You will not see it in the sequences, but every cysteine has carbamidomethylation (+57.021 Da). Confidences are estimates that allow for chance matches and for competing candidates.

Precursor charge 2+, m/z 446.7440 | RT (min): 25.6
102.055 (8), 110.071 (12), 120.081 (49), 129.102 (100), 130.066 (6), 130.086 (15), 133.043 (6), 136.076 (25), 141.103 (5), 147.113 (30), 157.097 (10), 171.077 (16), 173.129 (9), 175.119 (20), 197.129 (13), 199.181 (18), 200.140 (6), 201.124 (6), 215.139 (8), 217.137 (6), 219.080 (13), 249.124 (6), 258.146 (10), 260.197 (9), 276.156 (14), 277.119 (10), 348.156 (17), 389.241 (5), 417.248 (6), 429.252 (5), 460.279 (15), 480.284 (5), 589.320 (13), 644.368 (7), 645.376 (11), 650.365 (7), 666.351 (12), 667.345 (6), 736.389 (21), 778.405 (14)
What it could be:
1. GVFEAIEK 99%
Modifications: none; Mass error: +3.7 ppm; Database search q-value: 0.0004; Observed mass: 891.473 Da; Stretches of unproven order: G1-V2
Ion assignments: {"102.055": "immonium E", "120.081": "immonium F", "129.102": "a2", "130.086": "y1-NH3", "147.113": "y1", "157.097": "b2", "249.124": "int. FE-CO", "258.146": "y2-H2O", "276.156": "y2", "277.119": "int. FE", "348.156": "int. FEA", "389.241": "y3", "460.279": "y4", "589.320": "y5", "736.389": "y6"}

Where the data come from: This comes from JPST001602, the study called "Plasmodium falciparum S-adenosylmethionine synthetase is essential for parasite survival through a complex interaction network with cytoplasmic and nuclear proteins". Sample conditions: organism: Plasmodium falciparum; strain: NF54; extract: streptavidin pull-down of biotinylated proteins; method: nanoLC-MS/MS Orbitrap Exploris 480 DDA positive mode. The enzyme used for digestion was trypsin. Fragmentation = HCD.